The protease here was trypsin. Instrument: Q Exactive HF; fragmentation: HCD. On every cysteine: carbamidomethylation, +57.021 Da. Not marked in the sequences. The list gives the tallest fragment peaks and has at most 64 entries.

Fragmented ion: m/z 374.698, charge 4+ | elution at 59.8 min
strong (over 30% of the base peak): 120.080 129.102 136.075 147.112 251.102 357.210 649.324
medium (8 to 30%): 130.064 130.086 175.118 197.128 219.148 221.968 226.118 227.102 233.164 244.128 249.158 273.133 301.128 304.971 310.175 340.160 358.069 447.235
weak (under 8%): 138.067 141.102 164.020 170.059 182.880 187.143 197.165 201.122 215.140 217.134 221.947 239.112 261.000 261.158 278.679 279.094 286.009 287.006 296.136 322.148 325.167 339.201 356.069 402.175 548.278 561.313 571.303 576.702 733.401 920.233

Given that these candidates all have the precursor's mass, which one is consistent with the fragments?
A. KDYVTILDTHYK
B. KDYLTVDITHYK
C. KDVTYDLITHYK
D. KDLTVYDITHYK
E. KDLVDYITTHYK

Answer: E

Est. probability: 0.99
Ion assignments: 147.112: y1, 310.175: y2, 447.235: y3, 548.278: y4, 649.324: y5, 325.167: y5++, 244.128: b2, 357.210: b3, 571.303: b5, 129.102: y1-H2O, 130.086: y1-NH3, 226.118: b2-H2O, 227.102: b2-NH3, 339.201: b3-H2O, 187.143: IT-CO internal, 197.128: IT-H2O internal, 215.140: IT internal, 239.112: TH internal, 251.102: DY-CO internal, 273.133: HY-CO internal, 279.094: DY internal, 301.128: HY internal, 322.148: TTH-H2O internal, 340.160: TTH internal, 402.175: THY internal, 136.075: Y immonium